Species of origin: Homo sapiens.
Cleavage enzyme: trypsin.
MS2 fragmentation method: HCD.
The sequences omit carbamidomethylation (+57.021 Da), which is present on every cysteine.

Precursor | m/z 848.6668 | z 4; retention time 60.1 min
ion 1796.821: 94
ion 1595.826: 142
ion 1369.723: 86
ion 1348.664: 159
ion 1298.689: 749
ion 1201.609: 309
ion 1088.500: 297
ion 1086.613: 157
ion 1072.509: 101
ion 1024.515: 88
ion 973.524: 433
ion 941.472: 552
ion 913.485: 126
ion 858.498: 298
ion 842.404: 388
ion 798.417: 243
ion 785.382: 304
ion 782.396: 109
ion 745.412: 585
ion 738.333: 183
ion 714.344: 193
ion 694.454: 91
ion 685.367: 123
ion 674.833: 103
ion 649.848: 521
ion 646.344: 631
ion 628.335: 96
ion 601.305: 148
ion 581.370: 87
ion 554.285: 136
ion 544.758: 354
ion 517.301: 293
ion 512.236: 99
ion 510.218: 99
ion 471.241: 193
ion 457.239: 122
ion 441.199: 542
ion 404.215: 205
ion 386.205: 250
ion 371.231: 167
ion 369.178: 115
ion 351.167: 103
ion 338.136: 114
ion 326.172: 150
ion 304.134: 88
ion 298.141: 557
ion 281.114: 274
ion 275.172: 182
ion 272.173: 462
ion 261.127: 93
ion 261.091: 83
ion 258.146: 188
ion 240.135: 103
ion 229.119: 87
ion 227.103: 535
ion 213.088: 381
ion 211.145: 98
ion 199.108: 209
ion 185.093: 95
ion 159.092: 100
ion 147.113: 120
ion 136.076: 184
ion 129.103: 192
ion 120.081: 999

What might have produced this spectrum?
AERDELAGVM(+15.99)IFSTMEPEAPDLDLVEIEQK - 99%

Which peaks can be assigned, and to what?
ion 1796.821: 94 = b(16)
ion 1595.826: 142 = y(14)
ion 1369.723: 86 = y(12)
ion 1348.664: 159 = b(12)
ion 1298.689: 749 = y(11)
ion 1201.609: 309 = ?
ion 1088.500: 297 = b(10)
ion 1086.613: 157 = y(9)
ion 1072.509: 101 = ?
ion 1024.515: 88 = b(10)-CH4SO
ion 973.524: 433 = y(8)
ion 941.472: 552 = b(9)
ion 913.485: 126 = ?
ion 858.498: 298 = y(7)
ion 842.404: 388 = b(8)
ion 798.417: 243 = y(14)++
ion 785.382: 304 = b(7)
ion 782.396: 109 = ?
ion 745.412: 585 = y(6)
ion 738.333: 183 = ?
ion 714.344: 193 = b(6)
ion 694.454: 91 = ?
ion 685.367: 123 = y(12)++
ion 674.833: 103 = b(12)++
ion 649.848: 521 = y(11)++
ion 646.344: 631 = y(5)
ion 628.335: 96 = y(5)-H2O
ion 601.305: 148 = b(11)++
ion 581.370: 87 = ?
ion 554.285: 136 = internal PDLDL
ion 544.758: 354 = b(10)++
ion 517.301: 293 = y(4)
ion 512.236: 99 = ?
ion 510.218: 99 = internal PEAPD
ion 471.241: 193 = b(9)++
ion 457.239: 122 = ?
ion 441.199: 542 = internal PDLD
ion 404.215: 205 = y(3)
ion 386.205: 250 = y(3)-H2O
ion 371.231: 167 = ?
ion 369.178: 115 = ?
ion 351.167: 103 = ?
ion 338.136: 114 = ?
ion 326.172: 150 = internal PDL
ion 304.134: 88 = internal GVM(+15.99)
ion 298.141: 557 = internal PEA
ion 281.114: 274 = ?
ion 275.172: 182 = y(2)
ion 272.173: 462 = ?
ion 261.127: 93 = internal M(+15.99)I
ion 261.091: 83 = internal ME
ion 258.146: 188 = y(2)-NH3
ion 240.135: 103 = ?
ion 229.119: 87 = internal DL
ion 227.103: 535 = internal EP
ion 213.088: 381 = internal PD
ion 211.145: 98 = ?
ion 199.108: 209 = internal EP-CO
ion 185.093: 95 = internal PD-CO
ion 159.092: 100 = ?
ion 147.113: 120 = y(1)
ion 136.076: 184 = ?
ion 129.103: 192 = y(1)-H2O
ion 120.081: 999 = imm. F

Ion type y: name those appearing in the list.
y1, y2, y3, y4, y5, y6, y7, y8, y9, y11, y12 and y14.

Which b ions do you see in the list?
b6, b7, b8, b9, b10, b11, b12 and b16.

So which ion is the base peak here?
It is imm. F at m/z 120.081: the immonium ion of phenylalanine.